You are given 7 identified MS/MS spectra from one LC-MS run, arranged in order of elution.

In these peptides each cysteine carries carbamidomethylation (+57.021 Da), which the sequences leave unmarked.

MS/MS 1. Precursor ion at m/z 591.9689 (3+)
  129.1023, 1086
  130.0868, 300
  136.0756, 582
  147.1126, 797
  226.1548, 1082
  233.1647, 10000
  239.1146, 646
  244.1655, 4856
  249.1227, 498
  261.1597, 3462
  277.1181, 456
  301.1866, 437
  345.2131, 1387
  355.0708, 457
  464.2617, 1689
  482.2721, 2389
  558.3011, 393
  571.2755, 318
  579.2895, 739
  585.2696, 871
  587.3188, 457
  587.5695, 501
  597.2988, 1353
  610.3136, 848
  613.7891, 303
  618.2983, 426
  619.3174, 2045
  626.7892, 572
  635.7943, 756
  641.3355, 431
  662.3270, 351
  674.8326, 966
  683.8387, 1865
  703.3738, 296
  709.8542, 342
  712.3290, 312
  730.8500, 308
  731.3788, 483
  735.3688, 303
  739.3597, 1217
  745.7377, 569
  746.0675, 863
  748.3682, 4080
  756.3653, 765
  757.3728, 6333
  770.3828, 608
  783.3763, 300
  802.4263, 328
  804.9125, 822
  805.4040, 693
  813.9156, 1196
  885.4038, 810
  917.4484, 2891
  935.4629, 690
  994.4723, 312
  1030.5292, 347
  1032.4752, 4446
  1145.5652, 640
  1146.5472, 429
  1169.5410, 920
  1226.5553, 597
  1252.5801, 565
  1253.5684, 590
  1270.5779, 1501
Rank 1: FLFEGQRIADN[+0.9840]HTPK - very high, 99%
Molecular formula: C80H120N22O24; Monoisotopic mass: 1772.8846 Da; Species: Homo sapiens; Neutral mass: 1772.885 Da
Interpreted peaks:
129.10  y1-H2O
130.09  y1-NH3
147.11  y1
226.15  y2-H2O
233.16  a2
239.11  internal HT
244.17  y2
249.12  internal FE-CO
261.16  b2
277.12  internal FE
345.21  y3
464.26  y4-H2O
482.27  y4
579.29  y5-H2O
597.30  y5
610.31  y11-H2O++
619.32  y11++
674.83  y12-H2O++
683.84  y12++
712.33  y6
748.37  y13-H2O++
757.37  y13++
804.91  y14-H2O++
813.92  y14++

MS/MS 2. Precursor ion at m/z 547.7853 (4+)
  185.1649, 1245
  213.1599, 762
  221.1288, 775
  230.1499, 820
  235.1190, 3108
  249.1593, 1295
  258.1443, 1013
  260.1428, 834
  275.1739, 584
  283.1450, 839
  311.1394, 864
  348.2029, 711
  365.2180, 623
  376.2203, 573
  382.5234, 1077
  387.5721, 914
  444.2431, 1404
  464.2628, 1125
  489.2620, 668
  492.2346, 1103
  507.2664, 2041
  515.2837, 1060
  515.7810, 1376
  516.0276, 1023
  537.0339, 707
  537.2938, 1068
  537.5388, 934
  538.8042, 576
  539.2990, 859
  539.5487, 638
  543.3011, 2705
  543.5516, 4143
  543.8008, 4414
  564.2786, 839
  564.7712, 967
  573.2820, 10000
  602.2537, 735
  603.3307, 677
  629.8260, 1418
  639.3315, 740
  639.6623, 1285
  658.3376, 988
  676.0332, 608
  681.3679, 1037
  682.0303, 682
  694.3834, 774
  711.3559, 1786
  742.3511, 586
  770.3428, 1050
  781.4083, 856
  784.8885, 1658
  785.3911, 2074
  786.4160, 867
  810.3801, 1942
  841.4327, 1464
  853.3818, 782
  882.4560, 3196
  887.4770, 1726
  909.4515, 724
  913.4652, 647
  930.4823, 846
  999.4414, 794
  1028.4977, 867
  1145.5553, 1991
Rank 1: [+43.0058]-TKPHLFYIPGRMCPATQK - very high, 99%
Molecular formula: C98H154N28O25S2; Monoisotopic mass: 2187.1081 Da; Species: Homo sapiens; Neutral mass: 2187.112 Da
Interpreted peaks:
258.14  y2-NH3
275.17  y2
348.20  internal PHL
376.22  y3
382.52  y10+++
489.26  b4-H2O
507.27  b4
564.28  y10-H2O++
564.77  y10-NH3++
573.28  y10++
602.25  internal PGRMC
603.33  b5-NH3
629.83  y11++
639.33  y16+++
639.66  y16+++ isotope
658.34  internal PHLFY
682.03  y17+++
711.36  y12++
784.89  y13++
785.39  y13++ isotope
841.43  y14++
913.47  b7-NH3
930.48  b7
1145.56  y10

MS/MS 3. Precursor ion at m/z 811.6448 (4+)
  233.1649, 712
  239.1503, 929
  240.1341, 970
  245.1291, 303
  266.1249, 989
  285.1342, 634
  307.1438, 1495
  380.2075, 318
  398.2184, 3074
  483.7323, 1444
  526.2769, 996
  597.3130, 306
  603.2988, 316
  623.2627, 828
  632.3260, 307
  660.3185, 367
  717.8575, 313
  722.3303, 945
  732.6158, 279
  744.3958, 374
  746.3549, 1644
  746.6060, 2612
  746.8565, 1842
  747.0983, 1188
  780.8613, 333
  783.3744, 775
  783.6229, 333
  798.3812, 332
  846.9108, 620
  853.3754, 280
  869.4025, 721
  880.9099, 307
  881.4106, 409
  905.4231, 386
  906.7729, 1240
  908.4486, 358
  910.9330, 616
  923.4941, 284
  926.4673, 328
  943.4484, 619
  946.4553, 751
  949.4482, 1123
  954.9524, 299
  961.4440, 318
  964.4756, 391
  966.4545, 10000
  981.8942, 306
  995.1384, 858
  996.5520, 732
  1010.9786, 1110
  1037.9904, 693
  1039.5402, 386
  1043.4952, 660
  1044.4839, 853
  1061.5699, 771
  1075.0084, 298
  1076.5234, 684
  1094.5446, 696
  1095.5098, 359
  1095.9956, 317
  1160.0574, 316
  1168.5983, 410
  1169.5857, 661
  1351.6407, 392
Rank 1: IFHQATDLLEHQCVQAEQKPFVCGVCK via the M+1 peak - high, 90%
Molecular formula: C141H220N40O42S3; Monoisotopic mass: 3241.5471 Da; Species: Homo sapiens; Neutral mass: 3242.550 Da (M+1 peak)
Interpreted peaks:
233.16  a2
245.13  internal PF
266.12  internal HQ
285.13  internal FH
307.14  y2
380.21  b3-H2O
398.22  b3
483.73  y8++
526.28  b4
597.31  b5
603.30  y10-NH3++
623.26  y5
660.32  internal PFVCGV
722.33  y6
746.35  y25++++
746.61  y25++++ isotope
746.86  y25++++ 2nd isotope
846.91  b14++
869.40  y7
905.42  y15++
910.93  b15++
926.47  b8
946.46  b16++
966.45  y8
1010.98  b17++
1037.99  y17++
1075.01  b18++
1094.54  y9
1168.60  b10
1351.64  y11

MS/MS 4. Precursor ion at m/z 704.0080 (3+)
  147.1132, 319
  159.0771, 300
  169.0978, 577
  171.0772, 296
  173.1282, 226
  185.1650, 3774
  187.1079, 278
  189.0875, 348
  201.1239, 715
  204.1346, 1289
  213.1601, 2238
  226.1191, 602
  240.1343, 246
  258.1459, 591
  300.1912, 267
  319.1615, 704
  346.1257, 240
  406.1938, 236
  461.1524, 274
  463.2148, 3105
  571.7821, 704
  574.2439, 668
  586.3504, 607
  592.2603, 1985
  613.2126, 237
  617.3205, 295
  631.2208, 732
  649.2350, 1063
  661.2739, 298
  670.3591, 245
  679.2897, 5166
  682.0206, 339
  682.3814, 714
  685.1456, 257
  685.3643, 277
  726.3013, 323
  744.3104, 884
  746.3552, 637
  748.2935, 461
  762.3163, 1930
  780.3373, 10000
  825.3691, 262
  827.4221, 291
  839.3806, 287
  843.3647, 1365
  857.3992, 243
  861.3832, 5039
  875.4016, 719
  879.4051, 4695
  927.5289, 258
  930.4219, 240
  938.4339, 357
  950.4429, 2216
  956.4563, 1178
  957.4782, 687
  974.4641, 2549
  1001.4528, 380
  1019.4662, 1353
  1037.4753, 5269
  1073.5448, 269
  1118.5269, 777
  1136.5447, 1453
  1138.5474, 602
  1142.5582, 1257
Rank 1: LVSTDTEDIVSAVTSEGSDGK - very high, 99%
Molecular formula: C86H144N22O39; Monoisotopic mass: 2108.9961 Da; Species: Homo sapiens; Neutral mass: 2109.002 Da
Interpreted peaks:
147.11  y1
159.08  internal SA
171.08  internal ST-H2O
173.13  internal VT-CO
185.17  a2
187.11  y2-NH3
189.09  internal ST
201.12  internal VT
204.13  y2
213.16  b2
240.13  internal VSA-H2O
258.15  internal VSA
300.19  b3
319.16  y3
346.13  internal DTE
406.19  y4
461.15  internal DTED
463.21  y5
574.24  y6-H2O
592.26  y6
617.32  b6
661.27  y7-H2O
679.29  y7
746.36  b7
780.34  y8
861.38  b8
879.41  y9
950.44  y10
956.46  b9-H2O
974.46  b9
1019.47  y11-H2O
1037.48  y11
1073.54  b10
1118.53  y12-H2O
1136.54  y12
1142.56  b11-H2O

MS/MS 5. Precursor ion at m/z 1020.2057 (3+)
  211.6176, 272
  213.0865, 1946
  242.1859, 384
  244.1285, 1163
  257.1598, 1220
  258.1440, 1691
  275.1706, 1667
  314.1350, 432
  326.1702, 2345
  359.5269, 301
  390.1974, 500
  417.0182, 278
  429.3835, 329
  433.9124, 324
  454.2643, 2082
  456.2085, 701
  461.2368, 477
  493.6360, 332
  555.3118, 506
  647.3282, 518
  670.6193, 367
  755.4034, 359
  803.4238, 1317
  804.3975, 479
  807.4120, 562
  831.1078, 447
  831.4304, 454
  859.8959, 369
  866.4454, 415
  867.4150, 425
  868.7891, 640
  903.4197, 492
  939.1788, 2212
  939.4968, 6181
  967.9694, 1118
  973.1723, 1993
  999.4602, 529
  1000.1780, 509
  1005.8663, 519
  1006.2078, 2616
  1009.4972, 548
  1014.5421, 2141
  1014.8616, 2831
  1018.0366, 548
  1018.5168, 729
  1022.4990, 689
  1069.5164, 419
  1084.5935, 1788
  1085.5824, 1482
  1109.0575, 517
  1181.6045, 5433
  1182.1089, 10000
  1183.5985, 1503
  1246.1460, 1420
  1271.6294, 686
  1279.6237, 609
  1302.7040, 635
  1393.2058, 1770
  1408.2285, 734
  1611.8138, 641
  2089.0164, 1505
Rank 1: [+43.0058]-VTPDLKPTEASSSAFRLMPALGVSVADQK - high, 90%
Molecular formula: C133H220N36O44S; Monoisotopic mass: 3057.5805 Da; Species: Homo sapiens; Neutral mass: 3057.595 Da
Interpreted peaks:
244.13  b2
257.16  y2-H2O
258.14  y2-NH3
275.17  y2
314.14  internal TPD
326.17  internal PDL
390.20  y3
454.26  internal PDLK
456.21  b4
461.24  y4
647.33  y6
803.42  y8
1018.04  y20++
1084.59  y11
1181.60  y23++
1182.11  y23++ isotope
1408.23  y27++

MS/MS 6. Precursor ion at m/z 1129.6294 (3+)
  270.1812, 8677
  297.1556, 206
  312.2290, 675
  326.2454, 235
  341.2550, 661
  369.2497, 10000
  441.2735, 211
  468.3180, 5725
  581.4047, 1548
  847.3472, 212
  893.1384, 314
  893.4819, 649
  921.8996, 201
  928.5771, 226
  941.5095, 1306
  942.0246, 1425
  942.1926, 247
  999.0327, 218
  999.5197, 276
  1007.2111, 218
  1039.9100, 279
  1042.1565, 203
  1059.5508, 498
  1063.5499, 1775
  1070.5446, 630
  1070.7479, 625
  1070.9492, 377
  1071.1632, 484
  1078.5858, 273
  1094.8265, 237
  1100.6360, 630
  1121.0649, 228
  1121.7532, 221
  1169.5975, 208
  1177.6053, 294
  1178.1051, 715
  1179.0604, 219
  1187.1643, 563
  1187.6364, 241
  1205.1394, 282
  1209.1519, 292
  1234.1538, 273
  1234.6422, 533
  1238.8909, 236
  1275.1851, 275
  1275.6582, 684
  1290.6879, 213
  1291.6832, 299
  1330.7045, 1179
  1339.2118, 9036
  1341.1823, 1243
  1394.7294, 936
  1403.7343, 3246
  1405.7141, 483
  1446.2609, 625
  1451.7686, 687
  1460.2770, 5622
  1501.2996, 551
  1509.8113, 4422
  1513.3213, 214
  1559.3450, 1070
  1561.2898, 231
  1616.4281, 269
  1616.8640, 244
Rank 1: [+43.0058]-ILVVIEPLLIDEDYYARVEGREIISNLAK - high, 90%
Molecular formula: C154H252N38O47; Monoisotopic mass: 3385.8497 Da; Species: Homo sapiens; Neutral mass: 3385.866 Da
Interpreted peaks:
270.18  b2
312.23  internal LVV
341.26  a3
369.25  b3
441.27  internal VVIE
468.32  b4
581.40  b5
941.51  y16++
999.03  y17++
1063.55  y18++
1100.64  y10
1121.06  y19++
1177.61  y20++
1178.11  y20++ isotope
1234.15  y21++
1290.69  y22++
1330.70  y23-NH3++
1339.21  y23++
1394.73  y24-H2O++
1403.73  y24++
1451.77  y25-NH3++
1460.28  y25++
1501.30  y26-NH3++
1509.81  y26++
1559.35  y27++

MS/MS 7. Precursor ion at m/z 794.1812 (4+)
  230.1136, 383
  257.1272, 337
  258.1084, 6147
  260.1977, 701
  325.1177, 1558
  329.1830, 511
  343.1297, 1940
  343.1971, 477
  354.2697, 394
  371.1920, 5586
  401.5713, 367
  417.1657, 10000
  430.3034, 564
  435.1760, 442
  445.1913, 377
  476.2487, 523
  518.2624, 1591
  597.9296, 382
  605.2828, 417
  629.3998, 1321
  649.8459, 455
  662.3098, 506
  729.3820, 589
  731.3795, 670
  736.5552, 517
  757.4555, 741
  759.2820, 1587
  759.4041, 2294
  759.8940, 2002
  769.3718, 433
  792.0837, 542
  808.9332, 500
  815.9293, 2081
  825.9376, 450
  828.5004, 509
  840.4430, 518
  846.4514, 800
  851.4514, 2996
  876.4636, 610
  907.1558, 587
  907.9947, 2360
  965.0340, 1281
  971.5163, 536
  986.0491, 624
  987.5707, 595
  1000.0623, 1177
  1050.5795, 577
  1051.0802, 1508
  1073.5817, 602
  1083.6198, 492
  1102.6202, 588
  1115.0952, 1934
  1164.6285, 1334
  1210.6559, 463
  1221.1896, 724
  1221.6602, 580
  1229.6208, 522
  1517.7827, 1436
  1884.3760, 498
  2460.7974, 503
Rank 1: [+43.0058]-DVLFSQLVETALLALGYSHSSAAQAQGIIK - very high, 99%
Molecular formula: C142H229N37O45; Monoisotopic mass: 3172.6768 Da; Species: Homo sapiens; Neutral mass: 3172.696 Da
Interpreted peaks:
230.11  a2
257.13  internal AQG
258.11  b2
260.20  y2
329.18  internal SQL
343.20  a3
371.19  b3
430.30  y4
476.25  internal LFSQ
518.26  b4
605.28  b5
629.40  y6
757.46  y7
759.40  y15++
815.93  y16++
828.50  y8
846.45  b7
851.45  y17++
907.99  y18++
1000.06  y20++
1050.58  y21++
1073.58  y11
1115.10  y22++
1164.63  y23++
1210.66  y12
1221.19  y24++
1229.62  b11-NH3
1517.78  y15

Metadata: The sample material stems from Homo sapiens. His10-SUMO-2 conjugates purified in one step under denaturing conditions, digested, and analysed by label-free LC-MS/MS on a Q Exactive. Recorded for this sample: strain: U2OS; treatment: hydroxyurea; time: 2 h; extract: His10-SUMO-2 conjugate purification (denaturing). Cleavage enzyme: trypsin. Peptide fragmentation: HCD.